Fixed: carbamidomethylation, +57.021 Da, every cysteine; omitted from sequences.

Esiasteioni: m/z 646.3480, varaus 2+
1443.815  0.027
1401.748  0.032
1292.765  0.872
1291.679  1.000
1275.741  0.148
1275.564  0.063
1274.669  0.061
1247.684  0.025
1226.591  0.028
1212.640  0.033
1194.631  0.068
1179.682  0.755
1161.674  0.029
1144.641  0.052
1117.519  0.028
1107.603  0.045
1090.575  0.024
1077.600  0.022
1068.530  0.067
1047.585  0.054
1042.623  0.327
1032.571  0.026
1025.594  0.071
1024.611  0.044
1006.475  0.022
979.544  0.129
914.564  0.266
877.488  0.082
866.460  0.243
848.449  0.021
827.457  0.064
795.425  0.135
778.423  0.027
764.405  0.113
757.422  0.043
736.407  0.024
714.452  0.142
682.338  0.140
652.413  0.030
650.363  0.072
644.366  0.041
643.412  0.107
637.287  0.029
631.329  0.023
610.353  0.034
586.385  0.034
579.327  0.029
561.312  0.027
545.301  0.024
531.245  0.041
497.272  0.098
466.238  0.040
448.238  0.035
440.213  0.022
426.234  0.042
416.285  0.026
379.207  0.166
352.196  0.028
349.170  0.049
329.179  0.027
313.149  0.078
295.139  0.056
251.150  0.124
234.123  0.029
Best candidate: PSQLALFSVSDK 0.99
Explained intensity: 34%
Bond coverage: 9 of 11
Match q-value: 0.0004
Protein match: Bifunctional purine biosynthesis protein ATIC (Atic, Q9CWJ9)
Position in protein: 3-14
Measured neutral mass: 1290.681 Da
Residues whose order the peaks leave open: S10-K12
Fragment assignments:
mz,ion
349.170,y3
448.238,y4
682.338,y6
795.425,y7
866.460,y8
979.544,y9
1107.603,y10
1194.631,y11
313.149,b3
426.234,b4
497.272,b5
610.353,b6
757.422,b7
848.449,y8-H2O
1090.575,y10-NH3
545.301,y10-H2O 2+
295.139,b3-H2O
1291.679,precursor

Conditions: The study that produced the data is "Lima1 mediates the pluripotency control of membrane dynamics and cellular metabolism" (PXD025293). The sample is from Mus musculus. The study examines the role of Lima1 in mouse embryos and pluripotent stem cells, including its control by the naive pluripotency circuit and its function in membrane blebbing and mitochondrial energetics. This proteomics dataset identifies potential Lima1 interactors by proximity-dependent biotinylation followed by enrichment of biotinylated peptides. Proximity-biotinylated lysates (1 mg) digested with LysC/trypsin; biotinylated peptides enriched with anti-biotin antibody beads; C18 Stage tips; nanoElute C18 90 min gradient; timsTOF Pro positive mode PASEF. Recorded for this sample: treatment: proximity-dependent biotinylation of Lima1 interactors; extract: anti-biotin antibody enrichment of biotinylated peptides. The peptides result from digestion with trypsin. Acquisition was done on timsTOF Pro. Note that fragments of known charge are reported as if singly charged.